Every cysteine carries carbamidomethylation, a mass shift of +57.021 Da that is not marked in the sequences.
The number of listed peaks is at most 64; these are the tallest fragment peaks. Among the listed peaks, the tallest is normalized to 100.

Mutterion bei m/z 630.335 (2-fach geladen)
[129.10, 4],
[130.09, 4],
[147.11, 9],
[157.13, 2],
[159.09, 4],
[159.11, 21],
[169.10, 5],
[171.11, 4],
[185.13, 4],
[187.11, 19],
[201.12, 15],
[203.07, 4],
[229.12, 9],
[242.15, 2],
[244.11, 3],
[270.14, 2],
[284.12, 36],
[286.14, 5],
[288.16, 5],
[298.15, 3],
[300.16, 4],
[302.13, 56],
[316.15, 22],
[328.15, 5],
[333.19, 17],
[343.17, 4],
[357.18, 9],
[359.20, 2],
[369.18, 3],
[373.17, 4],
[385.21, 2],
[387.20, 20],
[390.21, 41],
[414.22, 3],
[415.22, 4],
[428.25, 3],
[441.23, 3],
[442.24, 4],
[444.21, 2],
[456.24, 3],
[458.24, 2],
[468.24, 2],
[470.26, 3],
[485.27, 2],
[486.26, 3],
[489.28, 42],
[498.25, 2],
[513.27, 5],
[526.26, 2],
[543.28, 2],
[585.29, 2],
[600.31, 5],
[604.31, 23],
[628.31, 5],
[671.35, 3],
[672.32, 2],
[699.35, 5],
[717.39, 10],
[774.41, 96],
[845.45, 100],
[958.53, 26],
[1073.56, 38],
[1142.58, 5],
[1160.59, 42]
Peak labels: {"129.10": "y1-H2O", "130.09": "y1-NH3", "147.11": "y1", "157.13": "internal LA-CO", "159.09": "imm W", "159.11": "a2", "169.10": "b2-H2O", "171.11": "internal GL", "185.13": "internal LA", "187.11": "b2", "201.12": "internal DL-CO", "203.07": "internal SD", "229.12": "internal DL", "242.15": "internal LAG", "244.11": "internal GW", "284.12": "b3-H2O", "286.14": "internal GLD", "300.16": "internal DLA", "302.13": "b3", "316.15": "internal SDL", "333.19": "y2", "359.20": "y6^2+", "385.21": "internal GLDV", "390.21": "y3", "414.22": "y8-H2O^2+", "415.22": "b4", "468.24": "b5-H2O", "486.26": "b5", "489.28": "y4", "543.28": "b6", "604.31": "y5", "717.39": "y6", "774.41": "y7", "845.45": "y8", "958.53": "y9", "1073.56": "y10", "1142.58": "y11-H2O", "1160.59": "y11"}
Possible peptides: {"VSDLAGLDVGWK": "almost certain, 99%"}
Mods: none
Elemental formula: C57H90N14O18
Monoisotopic mass: 1258.6558 Da
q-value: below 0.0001
Protein's organism: Mus musculus

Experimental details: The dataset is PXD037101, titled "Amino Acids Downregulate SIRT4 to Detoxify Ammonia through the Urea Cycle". The analysed material came from Mus musculus. Sample details: material: liver; extract: carbamyl-lysine peptide immunoenrichment. Protein cleavage by trypsin. Precursors were fragmented using HCD; instrument: Orbitrap Fusion Lumos.